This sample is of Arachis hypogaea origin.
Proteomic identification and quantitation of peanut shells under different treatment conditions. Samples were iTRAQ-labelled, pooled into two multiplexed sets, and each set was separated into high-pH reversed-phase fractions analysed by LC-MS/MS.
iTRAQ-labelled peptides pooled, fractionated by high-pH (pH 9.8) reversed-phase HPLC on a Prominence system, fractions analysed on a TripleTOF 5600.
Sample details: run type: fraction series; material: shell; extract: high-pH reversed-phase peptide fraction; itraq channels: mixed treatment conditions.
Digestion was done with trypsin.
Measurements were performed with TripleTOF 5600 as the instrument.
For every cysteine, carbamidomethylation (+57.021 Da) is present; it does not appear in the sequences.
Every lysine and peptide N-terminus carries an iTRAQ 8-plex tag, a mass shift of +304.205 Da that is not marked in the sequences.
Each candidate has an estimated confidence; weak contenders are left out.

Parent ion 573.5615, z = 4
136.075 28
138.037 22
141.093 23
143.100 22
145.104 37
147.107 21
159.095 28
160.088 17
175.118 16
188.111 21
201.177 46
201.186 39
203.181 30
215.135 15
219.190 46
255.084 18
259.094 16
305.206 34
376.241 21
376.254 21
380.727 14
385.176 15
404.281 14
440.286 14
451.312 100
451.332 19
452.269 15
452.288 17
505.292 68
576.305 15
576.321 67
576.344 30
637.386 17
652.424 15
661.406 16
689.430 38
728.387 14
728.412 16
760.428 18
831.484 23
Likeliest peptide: AEALAALNSAFSSSSEK
Probability correct: 90%
Modifications: only the fixed ones | Chemical formula: C85[13C]14H163N25[15N]2O34 | Error: -4.2 ppm | Bond coverage: 5 of 16 | Precursor neutral mass: 2290.217 Da
Annotation:
376.25	b1
451.31	y1
505.29	b2
576.32	b3
831.48	b6